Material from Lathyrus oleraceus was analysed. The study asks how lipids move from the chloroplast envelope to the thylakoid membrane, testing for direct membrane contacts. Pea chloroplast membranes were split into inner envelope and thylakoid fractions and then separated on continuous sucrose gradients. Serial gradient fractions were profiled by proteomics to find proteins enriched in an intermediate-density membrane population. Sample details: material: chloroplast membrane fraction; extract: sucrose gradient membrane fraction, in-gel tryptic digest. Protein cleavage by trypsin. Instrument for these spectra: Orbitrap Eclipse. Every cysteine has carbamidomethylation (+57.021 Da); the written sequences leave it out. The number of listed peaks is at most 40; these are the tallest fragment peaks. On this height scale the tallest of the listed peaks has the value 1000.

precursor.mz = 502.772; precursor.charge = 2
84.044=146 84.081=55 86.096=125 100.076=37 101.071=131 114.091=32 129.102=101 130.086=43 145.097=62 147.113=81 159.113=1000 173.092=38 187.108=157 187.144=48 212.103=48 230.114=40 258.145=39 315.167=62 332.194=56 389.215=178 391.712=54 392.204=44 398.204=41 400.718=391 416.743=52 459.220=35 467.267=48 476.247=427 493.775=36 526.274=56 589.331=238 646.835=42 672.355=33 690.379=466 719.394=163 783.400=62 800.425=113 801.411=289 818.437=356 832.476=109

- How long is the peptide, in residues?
  A total of 10 residues.

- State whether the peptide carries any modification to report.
  None.

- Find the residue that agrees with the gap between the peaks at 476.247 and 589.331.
  The gap comes to 113.084. The residue that fits is leucine or isoleucine (L/I), residue mass 113.084.

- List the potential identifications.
  - SVQTLSGGQK - 0.99

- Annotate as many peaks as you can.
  {"147.113": "y1", "332.194": "y3", "389.215": "y4", "476.247": "y5", "589.331": "y6", "690.379": "y7", "818.437": "y8", "187.108": "b2", "315.167": "b3", "129.102": "y1-H2O", "130.086": "y1-NH3", "258.145": "y2-NH3", "459.220": "y5-NH3", "230.114": "y5-NH3++", "800.425": "y8-H2O", "801.411": "y8-NH3", "400.718": "y8-H2O++", "398.204": "b4-H2O", "159.113": "a2", "84.044": "Q-NH3 immonium", "84.081": "K-NH3 immonium", "86.096": "L/I immonium", "101.071": "Q immonium"}

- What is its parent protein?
  ABC transporter I member 10 (KIW84_052005, A0A9D4WQY7, Pisum sativum), residues 169 to 178.

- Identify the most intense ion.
  At m/z 159.113 the ion is a2, which denotes the first 2 residues (SV), charge 1+, minus CO.